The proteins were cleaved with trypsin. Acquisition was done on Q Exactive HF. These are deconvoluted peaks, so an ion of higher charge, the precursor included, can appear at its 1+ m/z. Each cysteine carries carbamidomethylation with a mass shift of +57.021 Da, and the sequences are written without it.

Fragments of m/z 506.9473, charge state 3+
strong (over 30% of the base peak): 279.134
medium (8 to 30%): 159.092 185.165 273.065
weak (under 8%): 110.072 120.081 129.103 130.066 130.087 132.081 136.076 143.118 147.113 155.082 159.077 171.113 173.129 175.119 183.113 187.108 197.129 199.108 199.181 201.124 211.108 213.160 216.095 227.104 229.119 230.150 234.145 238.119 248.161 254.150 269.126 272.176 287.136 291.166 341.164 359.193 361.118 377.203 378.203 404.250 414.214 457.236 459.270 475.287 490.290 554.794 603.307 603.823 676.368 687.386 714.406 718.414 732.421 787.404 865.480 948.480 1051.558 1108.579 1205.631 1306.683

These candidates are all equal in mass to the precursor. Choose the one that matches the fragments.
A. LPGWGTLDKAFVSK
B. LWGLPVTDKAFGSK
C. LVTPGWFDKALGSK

LVTPGWFDKALGSK, candidate C.

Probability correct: 99%
Peak identities: 120.081 [imm F] | 129.103 [y1-H2O+] | 130.087 [y1-NH3+] | 147.113 [y1+] | 159.092 [imm W] | 185.165 [a2+] | 213.160 [b2+] | 234.145 [y2+] | 291.166 [y3+] | 341.164 [PGW internal] | 404.250 [y4+] | 475.287 [y5+] | 554.794 [y10++] | 718.414 [y7+] | 865.480 [y8+] | 1051.558 [y9+] | 1108.579 [y10+] | 1205.631 [y11+] | 1306.683 [y12+]